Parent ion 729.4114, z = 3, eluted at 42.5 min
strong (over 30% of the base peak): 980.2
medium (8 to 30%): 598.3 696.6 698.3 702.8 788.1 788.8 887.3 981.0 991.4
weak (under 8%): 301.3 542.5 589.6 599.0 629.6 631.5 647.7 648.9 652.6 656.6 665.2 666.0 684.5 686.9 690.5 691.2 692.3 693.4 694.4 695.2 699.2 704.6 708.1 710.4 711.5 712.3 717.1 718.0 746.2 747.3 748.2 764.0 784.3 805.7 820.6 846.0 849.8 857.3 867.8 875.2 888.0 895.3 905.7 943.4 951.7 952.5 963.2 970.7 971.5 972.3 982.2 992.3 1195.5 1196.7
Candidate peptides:
1) VKGEYDVTVPKLEGELKGPK	99%
Calculated mass: 2185.1994 Da; Precursor error: +5.9 ppm; Cleavages seen: 10 of 19; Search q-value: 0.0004; Protein: Neuroblast differentiation-associated protein AHNAK (AHNAK, Q09666); Residues: 711-730; Organism: Homo sapiens
Assigned peaks: 301.3 y3 | 857.3 y8 | 970.7 y9 | 1195.5 y11 | 598.3 y11 2+ | 698.3 y13 2+ | 887.3 y16 2+ | 951.7 y17 2+ | 980.2 y18 2+ | 696.6 y19 3+ | 692.3 b6 | 991.4 b9 | 943.4 b17 2+ | 710.4 y7-H2O | 992.3 b9 isotope | 1196.7 y11 isotope

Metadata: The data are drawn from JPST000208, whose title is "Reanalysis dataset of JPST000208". Organism of origin: Homo sapiens. Experimental condition: material: cultured cells; health: colorectal cancer; mixed cell lines: SW480 (non-metastatic) and SW620 (metastatic). The enzyme used for digestion was trypsin. Tandem mass spectra were obtained on LTQ Orbitrap Velos. Fragment tolerance: 0.5 m/z.